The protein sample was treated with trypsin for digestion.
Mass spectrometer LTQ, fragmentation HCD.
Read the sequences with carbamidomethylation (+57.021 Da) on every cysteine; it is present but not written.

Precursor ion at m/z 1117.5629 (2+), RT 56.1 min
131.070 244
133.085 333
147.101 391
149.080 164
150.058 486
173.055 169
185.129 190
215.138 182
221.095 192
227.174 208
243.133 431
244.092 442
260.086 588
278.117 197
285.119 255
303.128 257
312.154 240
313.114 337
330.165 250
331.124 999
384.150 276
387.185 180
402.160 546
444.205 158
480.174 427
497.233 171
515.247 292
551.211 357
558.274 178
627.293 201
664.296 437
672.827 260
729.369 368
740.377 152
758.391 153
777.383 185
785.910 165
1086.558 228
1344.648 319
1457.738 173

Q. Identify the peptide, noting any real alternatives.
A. IESIDSLTNLEEIILASDGAM, probability 99%

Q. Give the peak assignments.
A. y_1 150.058, internal DG 173.055, internal LA 185.129, a_2 215.138, y_2 221.095, internal II 227.174, b_2 243.133, internal DGA 244.092, internal SDG 260.086, y_3 278.117, b_3-H2O 312.154, b_3 330.165, internal ASDG 331.124, internal LASD 387.185, y_5 480.174, y_6 551.211, b_5 558.274, b_6-H2O 627.293, y_7 664.296, b_7-H2O 740.377, b_7 758.391, y_8 777.383, b_10 1086.558, b_12 1344.648, b_13 1457.738

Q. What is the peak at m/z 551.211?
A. The ion y_6 accounts for m/z 551.211: the last 6 residues (ASDGAM), charge 1+.

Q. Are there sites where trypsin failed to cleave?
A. No missed cleavages.